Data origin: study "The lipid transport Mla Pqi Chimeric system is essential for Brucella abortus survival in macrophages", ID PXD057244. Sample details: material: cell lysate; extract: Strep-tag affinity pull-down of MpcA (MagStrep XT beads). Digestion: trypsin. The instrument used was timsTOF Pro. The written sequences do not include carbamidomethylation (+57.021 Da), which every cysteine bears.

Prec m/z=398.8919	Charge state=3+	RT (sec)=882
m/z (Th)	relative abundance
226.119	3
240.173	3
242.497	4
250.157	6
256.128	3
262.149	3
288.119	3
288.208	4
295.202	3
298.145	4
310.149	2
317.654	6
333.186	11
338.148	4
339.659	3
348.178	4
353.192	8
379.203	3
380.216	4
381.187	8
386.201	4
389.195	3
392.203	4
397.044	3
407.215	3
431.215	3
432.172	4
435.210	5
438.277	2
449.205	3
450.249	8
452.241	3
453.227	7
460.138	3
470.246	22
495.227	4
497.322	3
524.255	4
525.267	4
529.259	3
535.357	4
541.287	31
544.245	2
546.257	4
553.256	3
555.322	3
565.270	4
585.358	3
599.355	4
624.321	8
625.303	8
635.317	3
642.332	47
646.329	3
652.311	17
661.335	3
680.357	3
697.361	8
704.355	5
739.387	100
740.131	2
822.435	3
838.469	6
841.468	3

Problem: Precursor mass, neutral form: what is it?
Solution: That works out to 1193.654 Da: (m/z − 1.00728) × 3.

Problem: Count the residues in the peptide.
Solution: Residues: 12.

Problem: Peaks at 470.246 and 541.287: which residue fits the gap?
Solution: Spacing 71.041 -> alanine (A), residue mass 71.037.

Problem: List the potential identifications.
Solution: ATAIVPTAHASR
Match probability: 99%
Other possibilities: none close

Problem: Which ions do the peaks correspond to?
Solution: 226.119 is b3-H2O, 262.149 is y2, 310.149 is internal TAH, 333.186 is y3, 381.187 is internal TAHA, 438.277 is b5-H2O, 452.241 is y4-H2O, 453.227 is y4-NH3, 470.246 is y4, 524.255 is y5-NH3, 541.287 is y5, 565.270 is internal PTAHAS, 624.321 is y6-H2O, 625.303 is y6-NH3, 642.332 is y6, 739.387 is y7, 838.469 is y8

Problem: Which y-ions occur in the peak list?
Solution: y2, y3, y4, y5, y6, y7 and y8.

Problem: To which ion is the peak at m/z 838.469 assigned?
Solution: You are looking at y8 at m/z 838.469, which corresponds to the last 8 residues (VPTAHASR), charge 1+.